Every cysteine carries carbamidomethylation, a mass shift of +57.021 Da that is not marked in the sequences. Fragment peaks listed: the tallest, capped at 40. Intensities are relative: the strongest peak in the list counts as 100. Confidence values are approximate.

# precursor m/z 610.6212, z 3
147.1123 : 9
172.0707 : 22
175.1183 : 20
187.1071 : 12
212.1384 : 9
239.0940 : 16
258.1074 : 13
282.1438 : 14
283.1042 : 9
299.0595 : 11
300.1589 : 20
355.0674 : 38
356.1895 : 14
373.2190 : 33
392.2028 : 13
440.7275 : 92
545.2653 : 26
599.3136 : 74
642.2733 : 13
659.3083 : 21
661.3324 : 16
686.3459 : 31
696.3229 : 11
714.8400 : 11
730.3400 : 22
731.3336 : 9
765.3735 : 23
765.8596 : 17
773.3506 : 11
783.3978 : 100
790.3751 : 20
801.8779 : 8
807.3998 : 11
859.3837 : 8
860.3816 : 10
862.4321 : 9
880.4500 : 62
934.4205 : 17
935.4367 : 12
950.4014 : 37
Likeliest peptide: KFQEQECPPSPEPTR
Match confidence: confident, 99%
Modified residues: only the fixed ones
Elemental formula: C78H120N22O27S
Theoretical neutral mass: 1828.8414 Da
Matched intensity: 63%
Cleavages seen: 8 of 14
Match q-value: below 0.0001
Protein: Ras-related protein R-Ras2 (RRAS2, P62070)
Marked peaks: y7 = 783.40, y8(2+) = 440.73, y5 = 599.31, y8 = 880.45, b7 = 950.40, y3 = 373.22, y6 = 686.35, b6 = 790.38, y1 = 175.12, y5(2+) = 300.16, b5 = 661.33, y3-NH3 = 356.19, int(PPS) = 282.14, y7(2+) = 392.20, int(QE) = 258.11, b6-NH3 = 773.35, y8-H2O = 862.43

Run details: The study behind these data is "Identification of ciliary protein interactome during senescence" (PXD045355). Taxon: Homo sapiens. The sample: strain: RPTEC/TERT1; material: renal proximal tubular epithelial cells; genotype: APEX2 only; extract: streptavidin enrichment of biotinylated proteins. Proteins were subjected to digestion with trypsin. Source instrument: Q Exactive.